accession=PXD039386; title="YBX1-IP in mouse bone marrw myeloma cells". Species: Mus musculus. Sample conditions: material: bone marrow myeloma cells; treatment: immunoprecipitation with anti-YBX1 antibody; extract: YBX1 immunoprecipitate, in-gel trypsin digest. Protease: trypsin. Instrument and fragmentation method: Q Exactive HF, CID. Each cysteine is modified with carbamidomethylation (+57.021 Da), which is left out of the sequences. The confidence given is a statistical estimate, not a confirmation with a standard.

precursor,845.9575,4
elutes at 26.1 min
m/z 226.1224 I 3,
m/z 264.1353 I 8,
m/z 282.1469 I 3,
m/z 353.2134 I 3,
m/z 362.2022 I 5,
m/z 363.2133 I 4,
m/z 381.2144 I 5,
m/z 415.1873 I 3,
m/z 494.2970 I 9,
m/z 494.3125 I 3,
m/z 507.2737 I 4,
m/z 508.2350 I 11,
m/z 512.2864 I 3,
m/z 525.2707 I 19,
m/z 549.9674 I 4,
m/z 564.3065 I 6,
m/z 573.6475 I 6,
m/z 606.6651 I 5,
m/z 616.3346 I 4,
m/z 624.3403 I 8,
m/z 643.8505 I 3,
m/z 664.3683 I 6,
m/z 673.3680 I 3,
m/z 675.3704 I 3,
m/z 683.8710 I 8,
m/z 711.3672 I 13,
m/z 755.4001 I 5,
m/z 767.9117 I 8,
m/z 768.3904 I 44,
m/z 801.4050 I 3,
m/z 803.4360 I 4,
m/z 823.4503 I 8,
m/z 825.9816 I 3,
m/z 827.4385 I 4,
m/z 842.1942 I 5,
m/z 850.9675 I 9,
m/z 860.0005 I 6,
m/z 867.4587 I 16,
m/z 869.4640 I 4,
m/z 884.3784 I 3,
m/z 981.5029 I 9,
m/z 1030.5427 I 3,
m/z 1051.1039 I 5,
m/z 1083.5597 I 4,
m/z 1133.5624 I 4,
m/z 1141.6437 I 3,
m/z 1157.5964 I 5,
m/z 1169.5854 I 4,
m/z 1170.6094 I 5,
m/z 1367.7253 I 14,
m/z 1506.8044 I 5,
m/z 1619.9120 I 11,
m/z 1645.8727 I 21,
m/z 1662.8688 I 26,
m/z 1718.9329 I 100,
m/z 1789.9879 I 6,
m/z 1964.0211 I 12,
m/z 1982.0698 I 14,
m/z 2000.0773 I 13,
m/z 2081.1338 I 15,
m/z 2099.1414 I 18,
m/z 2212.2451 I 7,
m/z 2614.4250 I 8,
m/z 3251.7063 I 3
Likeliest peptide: LPHSAHASTKPPAAPALAPPSVLSTNVGSVYNTK - 99%
Share of listed intensity explained: 70%
Protein match: Partitioning defective 3 homolog (Pard3, Q99NH2)
Position in protein: 421-454
Ions assigned:
m/z 264.1353: int(PPS-H2O)
m/z 282.1469: int(PPS)
m/z 362.2022: y3
m/z 381.2144: int(PPSV)
m/z 494.2970: int(PPSVL)
m/z 508.2350: y4-NH3
m/z 525.2707: y4
m/z 549.9674: b17^3
m/z 564.3065: b11^2
m/z 573.6475: b18^3
m/z 624.3403: y5
m/z 683.8710: b14^2
m/z 711.3672: y6
m/z 767.9117: b16^2
m/z 768.3904: y7
m/z 801.4050: b8
m/z 850.9675: b18-H2O^2
m/z 867.4587: y8
m/z 981.5029: y9
m/z 1030.5427: b10
m/z 1169.5854: y11
m/z 1645.8727: y16-NH3
m/z 1662.8688: y16
m/z 1718.9329: b18
m/z 1982.0698: b21-H2O
m/z 2000.0773: b21
m/z 2081.1338: b22-H2O
m/z 2099.1414: b22
m/z 2212.2451: b23